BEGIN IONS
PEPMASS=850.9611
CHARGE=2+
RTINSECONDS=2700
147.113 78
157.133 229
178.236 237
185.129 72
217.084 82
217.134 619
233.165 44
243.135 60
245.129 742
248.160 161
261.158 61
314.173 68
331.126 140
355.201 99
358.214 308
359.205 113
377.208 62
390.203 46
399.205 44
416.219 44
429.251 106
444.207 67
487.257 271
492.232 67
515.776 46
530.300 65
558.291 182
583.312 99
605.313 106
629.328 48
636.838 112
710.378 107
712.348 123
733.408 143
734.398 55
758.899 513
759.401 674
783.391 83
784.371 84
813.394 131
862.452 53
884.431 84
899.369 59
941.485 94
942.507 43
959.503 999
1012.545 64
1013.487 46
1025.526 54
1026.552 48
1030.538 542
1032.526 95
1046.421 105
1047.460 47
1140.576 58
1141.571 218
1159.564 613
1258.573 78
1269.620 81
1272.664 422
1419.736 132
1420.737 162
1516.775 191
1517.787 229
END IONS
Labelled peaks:
- y1, 147.113
- a2, 157.133
- b2, 185.129
- PF-CO internal, 217.134
- FL-CO internal, 233.165
- LE internal, 243.135
- PF internal, 245.129
- y2, 248.160
- FL internal, 261.158
- LEA internal, 314.173
- IPF internal, 358.214
- y3, 377.208
- FLE internal, 390.203
- b4, 429.251
- PFLE internal, 487.257
- y4, 492.232
- y9^2+, 515.776
- PFLEA internal, 558.291
- PEKLD internal, 583.312
- y5, 605.313
- y11^2+, 636.838
- y12^2+, 710.378
- PEKLDE internal, 712.348
- y6, 733.408
- y13^2+, 758.899
- y13^2+ M+1, 759.401
- y7, 862.452
- y8-H2O, 941.485
- y8, 959.503
- y9, 1030.538
- y10-H2O, 1141.571
- y11, 1272.664
- y12, 1419.736
- y12 M+1, 1420.737
- y13, 1516.775
- y13 M+1, 1517.787
Best candidate: AIPFLEAPEKLDETK, probability 0.99
Monoisotopic mass: 1699.9033 Da
Cleavages seen: 12 of 14
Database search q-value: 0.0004
Source protein: Uncharacterized protein (I4F81_002723, A0ACC3BQ75)
Precursor neutral mass: 1699.908 Da
Stretches of unproven order: A1-I2, L5-E6

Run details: Source organism: Pyropia haitanensis. Sample details: material: thalli; treatment: hydrated (control). Protease: trypsin. Setup: Orbitrap Fusion Lumos, HCD.